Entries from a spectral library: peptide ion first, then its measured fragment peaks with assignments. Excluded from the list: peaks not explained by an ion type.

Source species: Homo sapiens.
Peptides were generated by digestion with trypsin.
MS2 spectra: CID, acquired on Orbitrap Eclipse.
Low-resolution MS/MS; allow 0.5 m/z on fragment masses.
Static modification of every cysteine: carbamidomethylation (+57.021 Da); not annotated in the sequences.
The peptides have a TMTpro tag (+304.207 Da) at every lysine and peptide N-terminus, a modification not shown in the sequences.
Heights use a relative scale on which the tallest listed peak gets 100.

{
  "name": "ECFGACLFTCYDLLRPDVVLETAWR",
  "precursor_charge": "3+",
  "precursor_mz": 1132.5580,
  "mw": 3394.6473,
  "mass_to_charge": [533.28, 784.58, 869.36, 973.50, 974.56, 1029.54, 1106.36, 1185.62, 1186.67, 1212.23, 1261.75, 1289.54, 1328.36, 1401.96, 1432.50, 1473.94, 1481.61, 1567.93, 1611.61, 1828.74, 1829.77],
  "y": [20, 100, 16, 77, 36, 16, 36, 64, 30, 93, 22, 16, 32, 24, 45, 20, 20, 17, 40, 21, 23],
  "ion": ["y4", "y13(2+)", "b5", "y8", "y8+i", "b6", "b15(2+)", "y10", "y10+i", "b17(2+)", "b18(2+)", "b8", "y22(2+)", "y23(2+)", "b21(2+)", "b22-H2O(2+)", "y24(2+)", "y13", "b24(2+)", "b12", "b12+i"]
}
Confidence: 99%

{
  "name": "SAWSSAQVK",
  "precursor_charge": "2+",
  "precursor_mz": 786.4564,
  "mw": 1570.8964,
  "mass_to_charge": [392.25, 451.34, 463.30, 550.38, 621.39, 649.39, 661.44, 678.46, 736.43, 749.54, 777.55, 823.44, 836.53, 894.50, 923.54, 1022.54, 1023.54, 1109.63, 1121.59, 1122.63, 1180.67],
  "y": [22, 92, 22, 46, 14, 57, 12, 32, 36, 26, 49, 20, 32, 37, 66, 70, 18, 45, 100, 20, 35],
  "ion": ["b1", "y1", "b2", "y2", "a3", "b3", "y3-NH3", "y3", "b4", "y4", "parent-H2O(2+)", "b5", "y5", "b6", "y6", "b7", "b7+i", "y7", "b8", "b8+i", "y8"]
}
Confidence: 99%

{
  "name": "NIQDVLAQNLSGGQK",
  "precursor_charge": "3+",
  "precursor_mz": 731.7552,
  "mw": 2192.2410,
  "mass_to_charge": [451.32, 452.31, 494.43, 529.93, 568.51, 579.37, 603.93, 636.41, 637.41, 651.08, 693.44, 694.42, 707.55, 751.09, 770.57, 780.44, 781.44, 808.13, 872.18, 874.48, 893.52, 987.56, 988.58, 1007.58, 1058.59, 1059.60, 1186.64, 1187.64],
  "y": [25, 4, 9, 9, 4, 9, 3, 11, 3, 19, 24, 7, 100, 19, 6, 28, 8, 11, 8, 9, 4, 10, 5, 3, 8, 4, 5, 3],
  "ion": ["y1", "y1+i", "b6(2+)", "b7(2+)", "y8(2+)", "y2", "y9(2+)", "y3", "y3+i", "b9(2+)", "y4", "y4+i", "b10(2+)", "b11(2+)", "b12-H2O(2+)", "y5", "y5+i", "b13(2+)", "b14(2+)", "b5", "y6", "b6", "b6+i", "y7", "b7", "b7+i", "b8", "b8+i"]
}
Confidence: 99%

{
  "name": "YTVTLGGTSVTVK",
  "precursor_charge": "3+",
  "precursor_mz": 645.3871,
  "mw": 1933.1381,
  "mass_to_charge": [451.31, 452.31, 550.42, 651.41, 693.01, 742.19, 750.55],
  "y": [100, 16, 24, 10, 47, 18, 6],
  "ion": ["y1", "y1+i", "y2", "y3", "b11(2+)", "b12(2+)", "y4"]
}
Confidence: 99%

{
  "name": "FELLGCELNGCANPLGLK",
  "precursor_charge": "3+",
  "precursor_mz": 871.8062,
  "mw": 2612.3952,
  "mass_to_charge": [416.35, 451.32, 564.45, 617.50, 621.49, 622.46, 674.46, 719.35, 789.55, 807.49, 808.54, 831.57, 832.56, 892.07, 931.76, 945.64, 997.36, 1024.61, 1025.71, 1082.23, 1266.66, 1380.71, 1782.83, 1783.84],
  "y": [25, 94, 32, 23, 76, 17, 22, 23, 31, 50, 19, 100, 42, 35, 27, 34, 33, 18, 71, 72, 25, 18, 20, 20],
  "ion": ["y5(2+)", "y1", "y2", "y9(2+)", "y3", "y3+i", "y10(2+)", "b10(2+)", "b4-H2O", "b4", "b4+i", "y5", "y5+i", "b13(2+)", "b14-H2O(2+)", "y6", "b15(2+)", "b6", "b16(2+)", "b17(2+)", "b8", "b9", "b13", "b13+i"]
}
Confidence: 99%

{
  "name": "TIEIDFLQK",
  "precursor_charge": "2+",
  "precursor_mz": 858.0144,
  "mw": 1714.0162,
  "mass_to_charge": [451.34, 519.30, 579.37, 648.37, 692.46, 761.51, 839.53, 849.32, 876.48, 877.44, 954.55, 955.57, 1023.52, 1067.62, 1136.58, 1196.55, 1264.64],
  "y": [77, 30, 51, 62, 30, 48, 97, 42, 100, 68, 56, 37, 33, 32, 39, 31, 34],
  "ion": ["y1", "b2", "y2", "b3", "y3", "b4", "y4", "parent-H2O(2+)", "b5", "b5+i", "y5", "y5+i", "b6", "y6", "b7", "y7", "b8"]
}
Confidence: 99%